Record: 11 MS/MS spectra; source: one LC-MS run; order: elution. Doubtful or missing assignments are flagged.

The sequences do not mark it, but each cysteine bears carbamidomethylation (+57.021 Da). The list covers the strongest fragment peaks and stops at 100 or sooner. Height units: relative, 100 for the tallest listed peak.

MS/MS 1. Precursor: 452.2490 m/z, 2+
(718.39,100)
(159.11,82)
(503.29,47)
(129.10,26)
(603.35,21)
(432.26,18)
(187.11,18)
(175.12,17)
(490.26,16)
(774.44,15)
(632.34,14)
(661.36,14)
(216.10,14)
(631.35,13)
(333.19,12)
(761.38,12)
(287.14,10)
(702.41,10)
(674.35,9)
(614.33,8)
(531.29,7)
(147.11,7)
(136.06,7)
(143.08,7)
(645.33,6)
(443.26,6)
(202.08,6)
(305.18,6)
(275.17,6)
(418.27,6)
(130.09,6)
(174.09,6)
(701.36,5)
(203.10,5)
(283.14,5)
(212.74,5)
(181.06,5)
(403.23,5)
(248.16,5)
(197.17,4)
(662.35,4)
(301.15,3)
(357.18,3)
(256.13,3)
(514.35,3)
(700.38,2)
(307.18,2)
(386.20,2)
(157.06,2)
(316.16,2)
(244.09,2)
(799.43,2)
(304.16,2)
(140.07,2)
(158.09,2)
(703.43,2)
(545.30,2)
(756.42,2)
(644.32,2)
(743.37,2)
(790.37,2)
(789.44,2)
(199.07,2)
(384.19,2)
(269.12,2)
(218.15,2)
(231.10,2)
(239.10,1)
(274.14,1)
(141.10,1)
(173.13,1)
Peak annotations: y1 +K (147.11) | y2 +A (218.15) | y3 +G (275.17) | y4 +Q (403.23) | y5 +S (490.26) | y6 +I (603.35) | y7 +V (702.41) | y8 +S (789.44) | b2 +NS (202.08) | b3 +V (301.15) | y1-H2O (129.10) | y1-NH3 (130.09) | y4-NH3 (386.20) | b3-H2O (283.14) | a2 (174.09)
Ranking:
#1 NSVISQGAK	high, 90%

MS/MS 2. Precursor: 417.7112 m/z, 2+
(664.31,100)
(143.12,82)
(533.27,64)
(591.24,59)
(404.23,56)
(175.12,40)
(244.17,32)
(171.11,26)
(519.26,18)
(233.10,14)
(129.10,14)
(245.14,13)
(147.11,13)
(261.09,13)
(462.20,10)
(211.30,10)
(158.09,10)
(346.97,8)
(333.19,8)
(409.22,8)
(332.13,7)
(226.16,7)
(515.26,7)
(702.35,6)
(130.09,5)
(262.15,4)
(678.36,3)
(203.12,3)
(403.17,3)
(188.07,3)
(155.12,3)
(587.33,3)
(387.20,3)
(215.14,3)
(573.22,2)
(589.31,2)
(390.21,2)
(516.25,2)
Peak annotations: y1 +R (175.12) | y2 +S (262.15) | y3 +A (333.19) | y4 +A (404.23) | y5 +E (533.27) | y6 +M (664.31) | b2 +AV (171.11) | y1-NH3 (158.09) | y4-NH3 (387.20) | y5-H2O (515.26) | a2 (143.12) | internal ME-CO (233.10) | internal ME (261.09) | internal MEA (332.13) | internal MEAA (403.17)
Ranking:
#1 AVMEAASR	very high, 99%

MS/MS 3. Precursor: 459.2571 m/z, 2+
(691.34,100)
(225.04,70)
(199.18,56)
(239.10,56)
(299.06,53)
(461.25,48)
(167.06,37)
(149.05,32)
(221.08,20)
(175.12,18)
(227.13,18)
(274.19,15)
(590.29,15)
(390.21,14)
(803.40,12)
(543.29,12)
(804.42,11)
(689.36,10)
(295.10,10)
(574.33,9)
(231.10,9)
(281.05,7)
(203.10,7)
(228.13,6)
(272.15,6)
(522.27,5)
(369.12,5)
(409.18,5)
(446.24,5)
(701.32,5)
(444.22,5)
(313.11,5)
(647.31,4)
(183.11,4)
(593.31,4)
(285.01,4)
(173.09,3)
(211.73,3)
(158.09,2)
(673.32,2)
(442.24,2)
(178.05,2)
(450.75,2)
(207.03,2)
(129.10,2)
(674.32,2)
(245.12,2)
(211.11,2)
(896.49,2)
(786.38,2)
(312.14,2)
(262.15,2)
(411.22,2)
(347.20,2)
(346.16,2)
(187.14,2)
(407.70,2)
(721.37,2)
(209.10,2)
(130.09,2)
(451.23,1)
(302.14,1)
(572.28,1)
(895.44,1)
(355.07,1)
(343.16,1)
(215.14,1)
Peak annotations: y1 +R (175.12) | y2 +S (262.15) | y4 +GA (390.21) | y5 +A (461.25) | y6 +E (590.29) | y7 +T (691.34) | y8 +I (804.42) | y1-NH3 (158.09) | y2-NH3 (245.12) | y5-NH3 (444.22) | y6-H2O (572.28) | y7-H2O (673.32) | y7-NH3 (674.32) | a2 (199.18) | prec-NH3++ (450.75) | internal TEA (302.14)
Ranking:
#1 LITEAGASR	very high, 99%

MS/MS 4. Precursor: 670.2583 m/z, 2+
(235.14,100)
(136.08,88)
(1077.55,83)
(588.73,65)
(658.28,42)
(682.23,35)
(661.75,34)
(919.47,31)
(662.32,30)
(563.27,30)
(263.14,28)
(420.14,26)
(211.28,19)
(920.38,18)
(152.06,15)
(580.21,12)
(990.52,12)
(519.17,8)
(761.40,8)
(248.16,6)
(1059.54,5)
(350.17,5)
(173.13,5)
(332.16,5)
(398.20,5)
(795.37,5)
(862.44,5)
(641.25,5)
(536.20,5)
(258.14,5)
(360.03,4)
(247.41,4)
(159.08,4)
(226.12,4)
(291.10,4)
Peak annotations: none
Ranking: not identified

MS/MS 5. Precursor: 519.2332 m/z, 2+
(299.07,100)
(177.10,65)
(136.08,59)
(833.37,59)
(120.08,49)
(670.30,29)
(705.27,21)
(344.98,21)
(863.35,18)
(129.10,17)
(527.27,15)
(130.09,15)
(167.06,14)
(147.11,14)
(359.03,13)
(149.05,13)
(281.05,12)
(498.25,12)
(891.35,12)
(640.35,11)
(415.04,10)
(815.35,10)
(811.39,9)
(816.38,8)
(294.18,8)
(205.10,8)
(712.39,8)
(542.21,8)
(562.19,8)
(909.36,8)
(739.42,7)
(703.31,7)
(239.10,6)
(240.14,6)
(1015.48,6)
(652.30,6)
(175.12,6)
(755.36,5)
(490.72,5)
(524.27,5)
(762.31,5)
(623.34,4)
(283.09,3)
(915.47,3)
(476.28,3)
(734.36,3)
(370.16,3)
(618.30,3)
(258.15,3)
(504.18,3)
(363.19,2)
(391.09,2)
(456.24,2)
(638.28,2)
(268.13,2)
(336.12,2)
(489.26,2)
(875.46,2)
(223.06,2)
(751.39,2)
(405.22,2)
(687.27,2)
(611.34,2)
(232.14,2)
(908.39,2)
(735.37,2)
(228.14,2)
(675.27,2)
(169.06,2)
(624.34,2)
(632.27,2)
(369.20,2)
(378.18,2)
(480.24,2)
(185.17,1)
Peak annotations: y1 +K (147.11) | y3 +SE (363.19) | y4 +I (476.28) | y6 +GD[Cation:Na] (670.30) | y7 +Y (833.37) | y8++ +F (490.72) | b2 +GF (205.10) | b5 +YGD[Cation:Na] (562.19) | b6 +I (675.27) | b7 +S (762.31) | b8 +E (891.35) | y1-H2O (129.10) | y1-NH3 (130.09) | y2-H2O (258.15) | y6-H2O (652.30) | y7-H2O (815.35) | a2 (177.10) | a8 (863.35) | imm(F) (120.08) | imm(Y) (136.08)
Ranking:
#1 GFYGDISEK plus a sodium ion in place of a proton (+21.982 Da), site not determined	high, 90%

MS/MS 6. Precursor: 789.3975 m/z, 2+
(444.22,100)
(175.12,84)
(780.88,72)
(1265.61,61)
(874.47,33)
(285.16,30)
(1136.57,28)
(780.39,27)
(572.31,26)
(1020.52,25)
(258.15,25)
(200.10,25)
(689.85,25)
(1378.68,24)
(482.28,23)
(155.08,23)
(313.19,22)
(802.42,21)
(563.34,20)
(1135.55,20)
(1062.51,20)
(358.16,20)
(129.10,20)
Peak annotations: y1 +R (175.12) | y4 +PGD (444.22) | y5 +K (572.31) | y7 +MV (802.42) | y9 +FA (1020.52) | y10 +D (1135.55) | b2 +QA (200.10) | b3 +I (313.19) | internal PG (155.08) | internal IED (358.16)
Ranking:
#1 QAIEDFAMVKPGDR selected as M+1	very high, 99%

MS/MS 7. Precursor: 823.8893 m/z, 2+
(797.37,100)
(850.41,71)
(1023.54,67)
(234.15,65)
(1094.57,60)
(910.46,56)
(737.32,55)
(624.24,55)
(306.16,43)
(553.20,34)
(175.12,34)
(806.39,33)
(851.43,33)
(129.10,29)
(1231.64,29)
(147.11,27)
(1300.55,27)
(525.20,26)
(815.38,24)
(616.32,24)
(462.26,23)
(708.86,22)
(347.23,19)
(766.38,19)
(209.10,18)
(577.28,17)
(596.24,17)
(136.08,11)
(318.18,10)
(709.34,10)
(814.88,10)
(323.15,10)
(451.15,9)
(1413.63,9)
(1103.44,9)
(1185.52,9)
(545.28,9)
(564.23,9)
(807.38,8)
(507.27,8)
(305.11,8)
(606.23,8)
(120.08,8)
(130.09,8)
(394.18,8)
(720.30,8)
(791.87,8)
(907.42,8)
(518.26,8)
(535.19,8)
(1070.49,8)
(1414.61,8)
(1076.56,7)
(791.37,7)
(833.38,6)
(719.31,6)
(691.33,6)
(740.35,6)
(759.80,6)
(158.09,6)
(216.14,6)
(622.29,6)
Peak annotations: y1 +K (147.11) | y2 +S (234.15) | y3 +L (347.23) | y4 +D (462.26) | y5 +D (577.28) | y6 +Y (740.35) | y7 +G (797.37) | y8 +I (910.46) | y9 +L (1023.54) | y10 +A (1094.57) | y11 +H (1231.64) | y11++ (616.32) | y13++ +GQ (708.86) | y14++ +N[Deamidated] (766.38) | b5 (553.20) | b6 +A (624.24) | b7 +L (737.32) | b8 +I (850.41) | b9 +G (907.42) | b10 +Y (1070.49) | b11 +D (1185.52) | b12 +D (1300.55) | b13 +L (1413.63) | y1-H2O (129.10) | y1-NH3 (130.09) | y2-H2O (216.14) | y10-H2O (1076.56) | b5-H2O (535.19) | b6-H2O (606.23) | b7-H2O (719.31) | b7-NH3 (720.30) | b8-NH3 (833.38) | a5 (525.20) | prec-H2O++ (814.88) | prec-NH3++ (815.38) | internal HA (209.10) | internal GQH (323.15) | internal GQHA (394.18) | internal GYDD (451.15) | imm(Y) (136.08)
Ranking:
#1 DN[Deamidated]GQHALIGYDDLSK	very high, 99%

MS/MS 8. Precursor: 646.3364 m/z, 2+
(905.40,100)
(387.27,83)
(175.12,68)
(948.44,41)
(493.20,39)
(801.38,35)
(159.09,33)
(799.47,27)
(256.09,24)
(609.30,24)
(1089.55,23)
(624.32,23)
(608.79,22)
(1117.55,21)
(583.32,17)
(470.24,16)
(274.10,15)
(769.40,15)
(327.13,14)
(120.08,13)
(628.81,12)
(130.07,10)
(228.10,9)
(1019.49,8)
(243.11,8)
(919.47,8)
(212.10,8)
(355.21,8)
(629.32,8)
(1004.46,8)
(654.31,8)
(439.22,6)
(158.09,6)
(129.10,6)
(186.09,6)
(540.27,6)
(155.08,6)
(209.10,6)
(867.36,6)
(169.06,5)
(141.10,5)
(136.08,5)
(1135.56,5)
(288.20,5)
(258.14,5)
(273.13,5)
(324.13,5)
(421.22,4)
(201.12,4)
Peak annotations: y1 +R (175.12) | y2 +L (288.20) | y3 +V (387.27) | y7 (799.47) | b2 +GQ (186.09) | b3 +G (243.11) | b5 +ID[Cation:Na] (493.20) | b9 (905.40) | b10 +V (1004.46) | b11 +L (1117.55) | y10-NH3 (1089.55) | b2-NH3 (169.06) | a2 (158.09) | internal VT (201.12)
Ranking:
#1 GQGIDVTPDVLR and a sodium ion in place of a proton (+21.982 Da), position not fixed by the fragments	high, 90%

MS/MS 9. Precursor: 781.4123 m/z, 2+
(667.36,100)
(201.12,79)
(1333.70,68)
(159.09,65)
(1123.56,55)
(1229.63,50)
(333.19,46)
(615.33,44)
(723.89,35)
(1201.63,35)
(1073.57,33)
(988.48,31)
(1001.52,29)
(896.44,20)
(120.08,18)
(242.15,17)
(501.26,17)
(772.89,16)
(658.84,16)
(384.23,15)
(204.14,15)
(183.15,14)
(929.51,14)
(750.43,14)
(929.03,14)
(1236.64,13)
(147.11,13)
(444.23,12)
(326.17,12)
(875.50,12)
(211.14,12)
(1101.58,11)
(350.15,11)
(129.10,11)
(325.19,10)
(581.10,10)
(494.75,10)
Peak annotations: none
Ranking: not identified

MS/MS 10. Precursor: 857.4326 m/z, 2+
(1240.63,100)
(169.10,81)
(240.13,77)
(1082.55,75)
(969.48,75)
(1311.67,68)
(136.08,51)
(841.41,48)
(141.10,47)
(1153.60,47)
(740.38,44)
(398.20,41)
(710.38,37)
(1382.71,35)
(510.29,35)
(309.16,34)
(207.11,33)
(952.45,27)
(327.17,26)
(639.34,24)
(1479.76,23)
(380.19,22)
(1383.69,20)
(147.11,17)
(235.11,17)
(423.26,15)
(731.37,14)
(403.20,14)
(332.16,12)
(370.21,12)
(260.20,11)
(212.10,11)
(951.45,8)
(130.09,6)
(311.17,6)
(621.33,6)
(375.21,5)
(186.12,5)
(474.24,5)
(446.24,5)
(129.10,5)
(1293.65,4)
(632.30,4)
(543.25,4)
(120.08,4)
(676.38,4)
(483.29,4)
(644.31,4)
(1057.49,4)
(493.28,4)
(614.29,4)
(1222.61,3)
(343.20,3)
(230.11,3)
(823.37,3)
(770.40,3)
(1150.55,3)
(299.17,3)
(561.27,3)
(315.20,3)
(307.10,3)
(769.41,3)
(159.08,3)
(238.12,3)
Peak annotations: y1 +K (147.11) | y2 +L (260.20) | y3 +Y (423.26) | y4 +S (510.29) | y5 +E (639.34) | y6 +A (710.38) | y7 +M (841.41) | y8 +Q (969.48) | y9 +I (1082.55) | y10 +A (1153.60) | y11 +S (1240.63) | y12 +A (1311.67) | y13 +A (1382.71) | y14 +P (1479.76) | y14++ (740.38) | b2 +YA (235.11) | b3 +P (332.16) | b4 +A (403.20) | b5 +A (474.24) | b6 +S (561.27) | b7 +A (632.30) | y1-H2O (129.10) | y1-NH3 (130.09) | y5-H2O (621.33) | y8-H2O (951.45) | y8-NH3 (952.45) | y11-H2O (1222.61) | y12-H2O (1293.65) | y14-H2O++ (731.37) | b6-H2O (543.25) | b7-H2O (614.29) | b11-H2O (1057.49) | a2 (207.11) | a4 (375.21) | a5 (446.24) | internal AP-CO (141.10) | internal AS (159.08) | internal AP (169.10) | internal AAS-H2O (212.10) | internal AAS (230.11) | internal APA (240.13) | internal APAA (311.17) | internal PAAS (327.17) | internal ASAI (343.20) | imm(Y) (136.08)
Ranking:
#1 YAPAASAIQMAESYLK	very high, 99%

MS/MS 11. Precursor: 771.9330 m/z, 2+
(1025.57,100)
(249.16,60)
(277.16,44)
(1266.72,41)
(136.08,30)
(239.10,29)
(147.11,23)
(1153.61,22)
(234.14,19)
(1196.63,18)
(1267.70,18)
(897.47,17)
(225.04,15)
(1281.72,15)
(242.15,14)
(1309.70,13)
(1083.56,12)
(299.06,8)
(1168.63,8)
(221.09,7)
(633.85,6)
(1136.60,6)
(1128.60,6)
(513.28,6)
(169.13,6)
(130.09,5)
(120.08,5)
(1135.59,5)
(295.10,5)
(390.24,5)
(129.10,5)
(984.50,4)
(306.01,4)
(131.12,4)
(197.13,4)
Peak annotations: y2 +SK (234.14) | y9 (1025.57) | y9++ (513.28) | y10 +Q (1153.61) | y11 +L (1266.72) | y11++ (633.85) | b2 +YI (277.16) | b3 +L (390.24) | b9 (1083.56) | b10 +L (1196.63) | b11 +L (1309.70) | y1-H2O (129.10) | y1-NH3 (130.09) | y10-H2O (1135.59) | y10-NH3 (1136.60) | a2 (249.16) | a11 (1281.72) | internal LQ (242.15) | imm(F) (120.08) | imm(Y) (136.08)
Ranking:
#1 YILQPEIFGLLSK with a sodium ion in place of a proton (+21.982 Da); the site is not settled	high, 90%

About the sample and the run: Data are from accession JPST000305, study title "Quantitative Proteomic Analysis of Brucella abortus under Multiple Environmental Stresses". Biological source: Brucella abortus. Recorded for this sample: strain: 104-M; material: cells. Peptides were generated by digestion with trypsin. Mass spectrometer used: Q Exactive.